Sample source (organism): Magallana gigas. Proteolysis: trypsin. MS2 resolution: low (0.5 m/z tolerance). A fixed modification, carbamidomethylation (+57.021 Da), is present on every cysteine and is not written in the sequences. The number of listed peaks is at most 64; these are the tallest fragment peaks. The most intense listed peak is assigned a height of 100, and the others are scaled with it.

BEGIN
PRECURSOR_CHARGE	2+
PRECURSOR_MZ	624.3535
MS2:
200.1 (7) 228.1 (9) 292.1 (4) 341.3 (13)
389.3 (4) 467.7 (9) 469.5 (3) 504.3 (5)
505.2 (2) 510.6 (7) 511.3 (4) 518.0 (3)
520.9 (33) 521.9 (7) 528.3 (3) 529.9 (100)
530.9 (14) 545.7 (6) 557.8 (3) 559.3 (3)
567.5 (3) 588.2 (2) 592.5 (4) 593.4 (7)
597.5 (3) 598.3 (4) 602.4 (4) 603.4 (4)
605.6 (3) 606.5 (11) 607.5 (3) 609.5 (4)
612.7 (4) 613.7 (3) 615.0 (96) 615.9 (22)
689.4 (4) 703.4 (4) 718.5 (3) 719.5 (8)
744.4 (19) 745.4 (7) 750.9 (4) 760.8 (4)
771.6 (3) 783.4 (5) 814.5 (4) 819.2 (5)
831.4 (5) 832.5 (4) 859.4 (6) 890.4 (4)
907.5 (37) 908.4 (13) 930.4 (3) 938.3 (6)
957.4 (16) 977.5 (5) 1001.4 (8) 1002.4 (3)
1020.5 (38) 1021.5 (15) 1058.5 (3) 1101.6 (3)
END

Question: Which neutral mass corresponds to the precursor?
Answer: Evaluating 2 × (m/z − 1.00728) gives 1246.692 Da.

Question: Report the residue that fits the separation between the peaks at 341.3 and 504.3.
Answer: Gap of 163.0 observed, consistent with residue mass 163.1 for tyrosine (Y).

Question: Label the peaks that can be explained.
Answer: 389.3 [y3] | 559.3 [y5] | 744.4 [y7] | 907.5 [y8] | 1020.5 [y9] | 228.1 [b2] | 341.3 [b3] | 504.3 [b4] | 689.4 [b6] | 859.4 [b8] | 1101.6 [b10] | 200.1 [a2] | 831.4 [a8] | 615.0 [parent-H2O^2] | 745.4 [y7 iso1] | 908.4 [y8 iso1] | 1021.5 [y9 iso1]

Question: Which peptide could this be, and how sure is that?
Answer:
1. NIIYGQGIEIK [confident]

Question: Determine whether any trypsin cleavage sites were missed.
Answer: No missed cleavages.

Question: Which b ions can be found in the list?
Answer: b2, b3, b4, b6, b8 and b10.

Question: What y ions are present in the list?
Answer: y3, y5, y7, y8 and y9.

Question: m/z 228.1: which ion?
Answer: The signal at m/z 228.1 corresponds to b2, namely the first 2 residues (NI), charge 1+.